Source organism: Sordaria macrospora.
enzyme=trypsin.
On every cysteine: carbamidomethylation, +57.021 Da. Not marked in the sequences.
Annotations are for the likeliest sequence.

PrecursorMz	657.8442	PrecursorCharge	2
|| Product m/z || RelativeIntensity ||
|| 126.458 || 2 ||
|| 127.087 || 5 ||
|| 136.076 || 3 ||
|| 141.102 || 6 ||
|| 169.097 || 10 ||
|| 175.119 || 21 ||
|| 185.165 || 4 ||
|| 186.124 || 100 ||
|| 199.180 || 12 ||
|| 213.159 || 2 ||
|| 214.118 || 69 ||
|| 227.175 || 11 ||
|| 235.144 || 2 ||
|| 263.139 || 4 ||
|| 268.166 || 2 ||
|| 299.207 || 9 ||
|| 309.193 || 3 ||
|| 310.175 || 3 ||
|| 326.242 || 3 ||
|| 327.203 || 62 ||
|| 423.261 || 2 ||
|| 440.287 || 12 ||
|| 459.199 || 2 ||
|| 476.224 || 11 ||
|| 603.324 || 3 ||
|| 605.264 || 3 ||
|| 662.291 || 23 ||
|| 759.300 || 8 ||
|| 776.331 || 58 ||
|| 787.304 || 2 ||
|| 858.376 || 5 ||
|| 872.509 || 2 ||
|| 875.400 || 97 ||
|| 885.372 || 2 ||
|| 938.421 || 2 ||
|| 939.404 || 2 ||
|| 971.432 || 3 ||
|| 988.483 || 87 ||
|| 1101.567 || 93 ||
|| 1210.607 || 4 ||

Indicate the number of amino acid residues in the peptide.
11 amino acid residues.

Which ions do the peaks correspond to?
186.124 (a2) | 875.400 (y7) | 1101.567 (y9) | 988.483 (y8) | 214.118 (b2) | 327.203 (b3) | 776.331 (y6) | 662.291 (y5) | 175.119 (y1) | 199.180 (int LL-CO) | 440.287 (b4) | 476.224 (y3) | 227.175 (int LL) | 299.207 (a3) | 759.300 (y6-NH3) | 858.376 (y7-NH3) | 185.165 (int VL-CO) | 310.175 (b3-NH3) | 309.193 (b3-H2O) | 326.242 (int VLL) | 605.264 (y4) | 213.159 (int VL) | 459.199 (y3-NH3) | 423.261 (b4-NH3)

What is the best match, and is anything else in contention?
#1 NVLLVNGEWDR (99%)

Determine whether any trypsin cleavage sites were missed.
Zero missed sites.

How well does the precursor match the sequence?
Theory gives m/z 657.8437; the error is then +0.8 ppm.